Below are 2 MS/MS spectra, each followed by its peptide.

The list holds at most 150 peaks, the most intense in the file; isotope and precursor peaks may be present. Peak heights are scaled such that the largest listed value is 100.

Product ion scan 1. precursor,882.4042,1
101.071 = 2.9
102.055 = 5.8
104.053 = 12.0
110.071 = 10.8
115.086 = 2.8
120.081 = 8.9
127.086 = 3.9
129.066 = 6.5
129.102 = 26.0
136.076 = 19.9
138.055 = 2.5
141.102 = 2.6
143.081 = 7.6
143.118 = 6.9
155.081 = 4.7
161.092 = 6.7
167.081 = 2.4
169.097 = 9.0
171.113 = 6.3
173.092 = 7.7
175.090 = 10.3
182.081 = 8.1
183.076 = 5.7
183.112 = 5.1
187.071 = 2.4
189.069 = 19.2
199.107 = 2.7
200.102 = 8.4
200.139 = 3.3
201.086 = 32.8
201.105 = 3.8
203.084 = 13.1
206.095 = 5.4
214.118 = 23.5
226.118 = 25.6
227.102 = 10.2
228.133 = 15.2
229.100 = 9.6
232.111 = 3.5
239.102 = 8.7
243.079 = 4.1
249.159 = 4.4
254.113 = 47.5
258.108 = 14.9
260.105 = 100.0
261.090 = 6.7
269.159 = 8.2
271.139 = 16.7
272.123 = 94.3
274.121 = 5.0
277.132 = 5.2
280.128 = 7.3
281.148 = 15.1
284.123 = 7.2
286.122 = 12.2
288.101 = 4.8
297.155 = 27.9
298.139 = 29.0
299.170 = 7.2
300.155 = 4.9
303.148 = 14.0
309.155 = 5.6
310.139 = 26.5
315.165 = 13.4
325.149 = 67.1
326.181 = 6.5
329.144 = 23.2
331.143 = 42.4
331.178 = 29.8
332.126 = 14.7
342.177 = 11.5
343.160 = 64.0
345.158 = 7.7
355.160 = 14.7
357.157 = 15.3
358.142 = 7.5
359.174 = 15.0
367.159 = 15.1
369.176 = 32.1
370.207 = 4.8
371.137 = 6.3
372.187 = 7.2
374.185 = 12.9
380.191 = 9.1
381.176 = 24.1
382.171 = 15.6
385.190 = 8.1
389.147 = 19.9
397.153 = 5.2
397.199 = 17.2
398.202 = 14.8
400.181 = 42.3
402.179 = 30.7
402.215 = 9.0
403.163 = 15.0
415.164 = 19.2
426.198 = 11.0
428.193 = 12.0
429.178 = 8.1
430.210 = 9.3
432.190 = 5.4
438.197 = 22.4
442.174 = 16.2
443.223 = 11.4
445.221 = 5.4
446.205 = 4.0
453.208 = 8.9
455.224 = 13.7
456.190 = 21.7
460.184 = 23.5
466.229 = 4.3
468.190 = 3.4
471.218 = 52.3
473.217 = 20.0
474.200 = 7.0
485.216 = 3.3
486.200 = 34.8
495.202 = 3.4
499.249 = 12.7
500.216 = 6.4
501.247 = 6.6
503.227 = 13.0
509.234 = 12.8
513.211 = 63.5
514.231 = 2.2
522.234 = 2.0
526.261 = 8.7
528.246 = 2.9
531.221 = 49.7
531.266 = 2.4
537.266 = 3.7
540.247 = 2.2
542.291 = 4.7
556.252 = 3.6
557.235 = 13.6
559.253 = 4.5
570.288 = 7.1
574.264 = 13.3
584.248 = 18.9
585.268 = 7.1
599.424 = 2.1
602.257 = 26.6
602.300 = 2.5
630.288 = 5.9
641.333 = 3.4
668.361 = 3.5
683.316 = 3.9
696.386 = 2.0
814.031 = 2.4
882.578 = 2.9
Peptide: EAAAMGAVY, probability 99%
Source protein: Hypoxia up-regulated protein 1 (HYOU1, Q9Y4L1)
Residues: 413-421
Peaks accounted for: {"182.081": "y1", "281.148": "y2", "540.247": "y5", "201.086": "b2", "272.123": "b3", "343.160": "b4", "474.200": "b5", "531.221": "b6", "602.257": "b7", "325.149": "b4-H2O", "456.190": "b5-H2O", "513.211": "b6-H2O", "584.248": "b7-H2O", "683.316": "b8-H2O", "102.055": "a1", "173.092": "a2", "315.165": "a4", "446.205": "a5", "503.227": "a6", "574.264": "a7", "214.118": "int. AAA", "228.133": "int. GAV", "260.105": "int. AMG", "274.121": "int. AAM", "331.143": "int. AAMG", "345.158": "int. AAAM", "359.174": "int. MGAV", "104.053": "M immonium", "136.076": "Y immonium"}

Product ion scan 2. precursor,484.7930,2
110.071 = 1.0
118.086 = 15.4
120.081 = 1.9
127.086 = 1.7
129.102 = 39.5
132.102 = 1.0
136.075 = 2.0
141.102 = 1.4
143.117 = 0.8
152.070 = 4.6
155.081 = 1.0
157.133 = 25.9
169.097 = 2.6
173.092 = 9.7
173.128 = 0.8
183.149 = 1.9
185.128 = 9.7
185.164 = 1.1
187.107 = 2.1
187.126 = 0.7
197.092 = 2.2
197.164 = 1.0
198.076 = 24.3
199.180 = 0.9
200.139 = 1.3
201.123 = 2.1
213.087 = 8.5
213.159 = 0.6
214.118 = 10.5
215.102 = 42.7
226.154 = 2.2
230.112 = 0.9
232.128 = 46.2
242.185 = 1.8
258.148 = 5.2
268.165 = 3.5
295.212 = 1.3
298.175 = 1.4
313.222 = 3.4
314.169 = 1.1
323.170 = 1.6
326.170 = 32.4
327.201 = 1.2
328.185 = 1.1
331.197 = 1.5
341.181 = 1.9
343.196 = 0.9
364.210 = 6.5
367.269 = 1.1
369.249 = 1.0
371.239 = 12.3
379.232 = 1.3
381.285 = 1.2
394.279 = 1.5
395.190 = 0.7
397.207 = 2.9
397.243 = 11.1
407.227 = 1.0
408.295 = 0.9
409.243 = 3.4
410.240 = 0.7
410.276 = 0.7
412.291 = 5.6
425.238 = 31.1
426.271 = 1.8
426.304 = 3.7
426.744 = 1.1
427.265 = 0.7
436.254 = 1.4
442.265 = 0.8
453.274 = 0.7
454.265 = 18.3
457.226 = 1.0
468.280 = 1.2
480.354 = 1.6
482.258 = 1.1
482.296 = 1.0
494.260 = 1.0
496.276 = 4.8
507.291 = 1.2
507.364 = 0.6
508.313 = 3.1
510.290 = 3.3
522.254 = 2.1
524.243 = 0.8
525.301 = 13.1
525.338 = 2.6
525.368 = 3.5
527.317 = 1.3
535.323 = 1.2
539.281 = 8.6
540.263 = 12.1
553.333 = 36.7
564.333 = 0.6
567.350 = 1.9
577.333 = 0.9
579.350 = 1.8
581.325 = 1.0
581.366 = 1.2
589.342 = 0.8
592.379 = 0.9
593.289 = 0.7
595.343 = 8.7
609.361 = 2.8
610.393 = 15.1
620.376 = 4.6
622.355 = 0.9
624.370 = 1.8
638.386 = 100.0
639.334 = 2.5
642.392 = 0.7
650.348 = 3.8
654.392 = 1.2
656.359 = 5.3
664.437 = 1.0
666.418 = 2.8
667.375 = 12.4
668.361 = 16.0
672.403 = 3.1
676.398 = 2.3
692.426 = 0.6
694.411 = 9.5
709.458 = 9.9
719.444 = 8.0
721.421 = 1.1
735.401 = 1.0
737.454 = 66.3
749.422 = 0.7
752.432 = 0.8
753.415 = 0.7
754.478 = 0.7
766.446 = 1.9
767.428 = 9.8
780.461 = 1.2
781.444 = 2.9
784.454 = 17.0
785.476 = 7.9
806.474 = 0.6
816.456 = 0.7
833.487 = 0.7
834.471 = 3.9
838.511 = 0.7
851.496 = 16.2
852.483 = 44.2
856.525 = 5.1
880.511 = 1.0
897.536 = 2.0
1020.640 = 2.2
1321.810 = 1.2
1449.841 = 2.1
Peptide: ALKPDLVNV, probability 99%
Source protein: DNA polymerase alpha catalytic subunit (POLA1, P09884)
Residues: 520-528
Peaks accounted for: {"118.086": "y1", "232.128": "y2", "331.197": "y3", "656.359": "y6", "784.454": "y7", "897.536": "y8", "185.128": "b2", "313.222": "b3", "410.276": "b4", "525.301": "b5", "638.386": "b6", "737.454": "b7", "851.496": "b8", "214.118": "y2-H2O", "215.102": "y2-NH3", "314.169": "y3-NH3", "426.271": "y4-H2O", "639.334": "y6-NH3", "766.446": "y7-H2O", "767.428": "y7-NH3", "880.511": "y8-NH3", "295.212": "b3-H2O", "507.291": "b5-H2O", "620.376": "b6-H2O", "719.444": "b7-H2O", "833.487": "b8-H2O", "834.471": "b8-NH3", "157.133": "a2", "610.393": "a6", "709.458": "a7", "185.164": "int. LV-CO", "213.087": "int. PD", "213.159": "int. LV", "226.154": "int. KP", "242.185": "int. LK", "326.170": "int. PDL", "327.201": "int. LVN", "328.185": "int. DLV", "341.181": "int. KPD", "425.238": "int. PDLV", "454.265": "int. LKPD", "539.281": "int. PDLVN"}

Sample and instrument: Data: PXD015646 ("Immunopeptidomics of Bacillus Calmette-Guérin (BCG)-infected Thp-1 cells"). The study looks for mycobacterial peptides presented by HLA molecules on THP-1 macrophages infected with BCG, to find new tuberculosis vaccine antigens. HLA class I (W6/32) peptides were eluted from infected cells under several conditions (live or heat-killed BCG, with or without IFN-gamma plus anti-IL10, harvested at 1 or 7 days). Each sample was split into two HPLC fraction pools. No protease digestion was performed before the peptides were measured. Instrument: Orbitrap Fusion Lumos.